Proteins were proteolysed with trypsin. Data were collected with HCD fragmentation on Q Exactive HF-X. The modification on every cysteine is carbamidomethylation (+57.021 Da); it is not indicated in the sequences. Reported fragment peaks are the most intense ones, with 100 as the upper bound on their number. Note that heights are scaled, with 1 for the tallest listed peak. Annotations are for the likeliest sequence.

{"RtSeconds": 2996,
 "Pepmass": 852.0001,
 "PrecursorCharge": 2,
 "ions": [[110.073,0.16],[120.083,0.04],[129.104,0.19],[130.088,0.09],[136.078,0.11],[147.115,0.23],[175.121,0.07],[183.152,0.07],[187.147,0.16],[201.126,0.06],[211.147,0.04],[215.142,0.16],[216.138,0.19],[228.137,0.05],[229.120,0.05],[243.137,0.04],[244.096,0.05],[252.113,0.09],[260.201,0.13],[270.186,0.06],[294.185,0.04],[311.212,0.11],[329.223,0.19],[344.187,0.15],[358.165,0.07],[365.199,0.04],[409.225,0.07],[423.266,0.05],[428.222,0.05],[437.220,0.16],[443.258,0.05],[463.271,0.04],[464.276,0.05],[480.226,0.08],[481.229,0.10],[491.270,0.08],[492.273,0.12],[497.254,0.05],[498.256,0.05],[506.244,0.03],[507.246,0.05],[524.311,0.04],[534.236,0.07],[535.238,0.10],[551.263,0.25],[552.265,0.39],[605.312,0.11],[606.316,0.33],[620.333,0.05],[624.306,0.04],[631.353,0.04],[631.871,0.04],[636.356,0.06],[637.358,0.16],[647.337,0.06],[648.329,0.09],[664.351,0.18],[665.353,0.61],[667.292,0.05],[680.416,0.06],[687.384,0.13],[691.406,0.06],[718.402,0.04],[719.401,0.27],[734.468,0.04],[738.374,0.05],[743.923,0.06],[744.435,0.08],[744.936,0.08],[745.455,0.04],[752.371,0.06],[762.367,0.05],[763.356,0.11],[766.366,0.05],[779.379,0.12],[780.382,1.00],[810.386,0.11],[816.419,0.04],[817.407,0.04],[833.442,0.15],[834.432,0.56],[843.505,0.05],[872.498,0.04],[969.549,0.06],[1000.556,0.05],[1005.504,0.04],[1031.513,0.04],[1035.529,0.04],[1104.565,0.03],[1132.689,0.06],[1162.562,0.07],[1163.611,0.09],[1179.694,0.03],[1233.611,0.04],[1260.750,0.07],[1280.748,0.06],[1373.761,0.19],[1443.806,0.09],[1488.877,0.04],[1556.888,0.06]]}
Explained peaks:
147.12 y1+
260.20 y2+
423.27 y3+
524.31 y4+
1132.69 y9+
1260.75 y10+
680.42 y11++
1488.88 y12+
744.94 y12++
215.14 b2+
344.19 b3+
443.26 b4+
969.55 b8+
1179.69 b10+
1280.75 b11+
1443.81 b12+
1556.89 b13+
129.10 y1-H2O+
130.09 y1-NH3+
631.87 b11-H2O++
187.15 a2+
136.08 imm(Y)
Match: TLEVQLERPITYIK - very high
Elemental formula: C78H131N19O23; Precursor mass error: +11.2 ppm; Intensity explained: 19%; Bond coverage: 9 of 13; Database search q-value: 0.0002; Precursor neutral mass: 1701.986 Da
Probably mixed in: SKLPIYQQIQNEIK [z=2] - b2+ 216.14, b3+ 329.22, y5+ 631.35, y6+ 744.44, y7+ 872.50, y8+ 1000.56, y11+ 1373.76